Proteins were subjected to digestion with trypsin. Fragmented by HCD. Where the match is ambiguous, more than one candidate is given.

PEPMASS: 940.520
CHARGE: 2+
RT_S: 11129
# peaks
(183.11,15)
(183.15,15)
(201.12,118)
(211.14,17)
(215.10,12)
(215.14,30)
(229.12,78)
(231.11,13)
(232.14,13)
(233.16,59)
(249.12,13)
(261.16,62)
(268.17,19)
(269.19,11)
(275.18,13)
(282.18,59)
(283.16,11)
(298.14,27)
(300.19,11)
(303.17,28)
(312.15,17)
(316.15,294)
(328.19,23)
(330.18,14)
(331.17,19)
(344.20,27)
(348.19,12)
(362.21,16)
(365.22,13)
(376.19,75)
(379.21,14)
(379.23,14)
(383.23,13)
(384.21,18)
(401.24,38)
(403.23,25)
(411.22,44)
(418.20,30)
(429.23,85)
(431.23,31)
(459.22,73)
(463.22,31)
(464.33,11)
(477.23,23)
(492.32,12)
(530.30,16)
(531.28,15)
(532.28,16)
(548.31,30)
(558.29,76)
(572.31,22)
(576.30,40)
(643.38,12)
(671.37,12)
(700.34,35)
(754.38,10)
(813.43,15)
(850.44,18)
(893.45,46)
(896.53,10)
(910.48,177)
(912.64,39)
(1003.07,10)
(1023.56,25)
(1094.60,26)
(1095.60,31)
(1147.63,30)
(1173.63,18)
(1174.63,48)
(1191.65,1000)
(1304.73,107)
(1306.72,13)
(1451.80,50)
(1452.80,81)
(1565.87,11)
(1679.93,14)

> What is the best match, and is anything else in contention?
#1 TVDLFIPALPLGYTFGR (prob. 99%)

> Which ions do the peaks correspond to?
- 183.11: b2-H2O
- 183.15: internal IP-CO
- 201.12: b2
- 211.14: internal IP
- 215.10: internal VD
- 229.12: internal DL
- 231.11: internal TF-H2O
- 232.14: y2
- 233.16: internal LF-CO
- 249.12: internal TF
- 261.16: internal LF
- 268.17: internal PLG
- 282.18: internal IPA
- 298.14: b3-H2O
- 316.15: b3
- 328.19: internal VDL
- 376.19: internal DLF
- 379.21: y3
- 379.23: internal PALP
- 401.24: a4
- 411.22: b4-H2O
- 429.23: b4
- 431.23: internal PLGY
- 492.32: internal PALPL
- 532.28: internal PLGYT
- 548.31: a5
- 558.29: b5-H2O
- 576.30: b5
- 671.37: b6-H2O
- 700.34: y6
- 813.43: y7
- 893.45: y8-NH3
- 910.48: y8
- 1023.56: y9
- 1094.60: y10
- 1095.60: y10 isotope
- 1174.63: y11-NH3
- 1191.65: y11
- 1304.73: y12
- 1451.80: y13
- 1452.80: y13 isotope
- 1679.93: y15